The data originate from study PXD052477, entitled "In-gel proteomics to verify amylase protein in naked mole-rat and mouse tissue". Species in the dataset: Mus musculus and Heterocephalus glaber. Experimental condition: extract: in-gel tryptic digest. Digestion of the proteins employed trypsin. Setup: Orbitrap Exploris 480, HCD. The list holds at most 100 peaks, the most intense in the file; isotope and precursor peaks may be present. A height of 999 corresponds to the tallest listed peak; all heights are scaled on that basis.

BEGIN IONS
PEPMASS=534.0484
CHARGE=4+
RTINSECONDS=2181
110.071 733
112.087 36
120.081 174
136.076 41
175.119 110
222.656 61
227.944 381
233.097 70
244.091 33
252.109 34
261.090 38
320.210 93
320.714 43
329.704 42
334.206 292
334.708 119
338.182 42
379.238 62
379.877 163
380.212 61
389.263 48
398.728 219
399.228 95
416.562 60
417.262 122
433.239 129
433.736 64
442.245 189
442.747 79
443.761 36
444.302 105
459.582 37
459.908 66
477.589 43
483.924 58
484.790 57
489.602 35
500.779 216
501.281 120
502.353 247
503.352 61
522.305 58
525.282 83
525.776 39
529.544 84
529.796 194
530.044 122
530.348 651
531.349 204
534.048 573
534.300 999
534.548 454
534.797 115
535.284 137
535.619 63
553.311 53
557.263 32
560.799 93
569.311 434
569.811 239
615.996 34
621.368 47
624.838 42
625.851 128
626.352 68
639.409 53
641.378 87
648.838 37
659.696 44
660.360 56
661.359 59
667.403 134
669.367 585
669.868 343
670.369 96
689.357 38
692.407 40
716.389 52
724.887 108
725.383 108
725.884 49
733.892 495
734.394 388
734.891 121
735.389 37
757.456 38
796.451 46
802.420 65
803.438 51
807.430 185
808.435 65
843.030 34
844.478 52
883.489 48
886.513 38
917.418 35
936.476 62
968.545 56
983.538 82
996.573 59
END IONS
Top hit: RLFLHESIHNEVVDRLR, 99%
Mods: none
Formula: C94H153N31O26
Calculated mass: 2132.1603 Da
Precursor mass error: +2.0 ppm
Backbone bonds with an ion: 14 of 16
Fragment ions:
175.119,y1 +R
444.302,y3 +RL
222.656,y3^2
329.704,y5^2 +VD
379.238,y6^2 +V
886.513,y7 +E
443.761,y7^2
500.779,y8^2 +N
569.311,y9^2 +H
379.877,y9^3
625.851,y10^2 +I
669.367,y11^2 +S
733.892,y12^2 +E
489.602,y12^3
802.420,y13^2 +H
659.696,y16^3 +LFL
417.262,b3 +RLF
530.348,b4 +L
667.403,b5 +H
334.206,b5^2
796.451,b6 +E
398.728,b6^2
883.489,b7 +S
442.245,b7^2
996.573,b8 +I
416.562,b10^3 +HN
459.582,b11^3 +E
615.996,b15^3
641.378,y5-NH3
983.538,y8-NH3
560.799,y9-NH3^2
660.360,y11-H2O^2
724.887,y12-H2O^2
725.383,y12-NH3^2
433.239,b7-H2O^2
389.263,a3
502.353,a4
639.409,a5
529.544,prec-H2O^4
529.796,prec-NH3^4
534.048,prec^4
244.091,internal NE
252.109,internal HN
338.182,internal SIH
110.071,imm(H)
112.087,imm(R-NH3)
120.081,imm(F)
334.708,b5^2+i
380.212,y9^3+i
399.228,b6^2+i
442.747,b7^2+i
501.281,y8^2+i
503.352,a4+i
530.044,prec-NH3^4+i
531.349,b4+i
534.300,prec^4+i
534.548,prec^4+2i
534.797,prec^4+3i
569.811,y9^2+i
626.352,y10^2+i
669.868,y11^2+i
670.369,y11^2+2i
725.884,y12-NH3^2+i
734.394,y12^2+i
734.891,y12^2+2i
735.389,y12^2+3i